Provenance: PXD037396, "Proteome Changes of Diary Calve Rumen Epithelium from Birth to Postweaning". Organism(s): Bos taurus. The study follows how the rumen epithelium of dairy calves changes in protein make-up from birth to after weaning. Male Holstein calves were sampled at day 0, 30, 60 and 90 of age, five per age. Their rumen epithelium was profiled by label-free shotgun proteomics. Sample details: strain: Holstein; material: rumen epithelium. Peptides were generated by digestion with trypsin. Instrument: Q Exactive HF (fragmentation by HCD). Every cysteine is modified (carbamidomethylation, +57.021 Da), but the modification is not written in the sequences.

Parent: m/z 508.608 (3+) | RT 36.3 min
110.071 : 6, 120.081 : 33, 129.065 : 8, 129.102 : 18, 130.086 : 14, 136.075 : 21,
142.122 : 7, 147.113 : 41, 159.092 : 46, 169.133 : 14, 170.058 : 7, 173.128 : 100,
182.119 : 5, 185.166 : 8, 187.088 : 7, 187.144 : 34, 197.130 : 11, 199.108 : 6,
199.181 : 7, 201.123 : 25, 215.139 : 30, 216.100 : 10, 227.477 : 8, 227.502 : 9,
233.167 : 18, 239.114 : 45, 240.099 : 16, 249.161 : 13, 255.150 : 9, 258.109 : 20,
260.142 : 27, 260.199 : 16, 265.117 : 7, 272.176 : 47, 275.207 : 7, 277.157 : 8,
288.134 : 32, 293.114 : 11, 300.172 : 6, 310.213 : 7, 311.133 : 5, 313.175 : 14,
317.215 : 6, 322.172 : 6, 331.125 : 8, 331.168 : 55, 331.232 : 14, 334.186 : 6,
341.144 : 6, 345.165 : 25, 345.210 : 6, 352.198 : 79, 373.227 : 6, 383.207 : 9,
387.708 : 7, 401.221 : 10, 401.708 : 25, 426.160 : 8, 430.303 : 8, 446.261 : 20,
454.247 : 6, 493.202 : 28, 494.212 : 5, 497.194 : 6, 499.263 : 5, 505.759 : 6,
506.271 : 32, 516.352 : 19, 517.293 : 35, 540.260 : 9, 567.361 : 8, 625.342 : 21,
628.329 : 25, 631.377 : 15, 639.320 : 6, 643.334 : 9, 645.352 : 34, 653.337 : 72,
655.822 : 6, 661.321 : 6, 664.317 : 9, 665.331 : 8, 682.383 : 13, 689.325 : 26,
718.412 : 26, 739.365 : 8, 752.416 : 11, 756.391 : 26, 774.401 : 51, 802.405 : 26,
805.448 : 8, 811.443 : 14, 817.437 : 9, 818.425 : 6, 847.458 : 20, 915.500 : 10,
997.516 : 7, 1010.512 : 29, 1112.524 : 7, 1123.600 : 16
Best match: ITWIYESN[+0.9840]GALKK 0.99
Modified residues: deamidation on N8 | Molecular formula: C71H110N16O21 | Calculated monoisotopic mass: 1522.8031 Da | Cleavages seen: 9 of 12 | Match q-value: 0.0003 | Source protein: Protein-glutamine gamma-glutamyltransferase E (TGM3, A6QP57) | Precursor neutral mass: 1522.802 Da | Stretches of unproven order: I1-T2, G9-L11
Annotated peaks: 129.10: y1-H2O, 130.09: y1-NH3, 136.08: immonium Y, 147.11: y1, 159.09: immonium W, 187.14: a2, 197.13: b2-H2O, 215.14: b2, 275.21: y2, 331.13: SN[+0.9840]GA internal, 373.23: a3, 383.21: b3-H2O, 401.22: b3, 505.76: y9 2+, 516.35: y5, 631.38: y6, 718.41: y7, 847.46: y8, 1010.51: y9, 1123.60: y10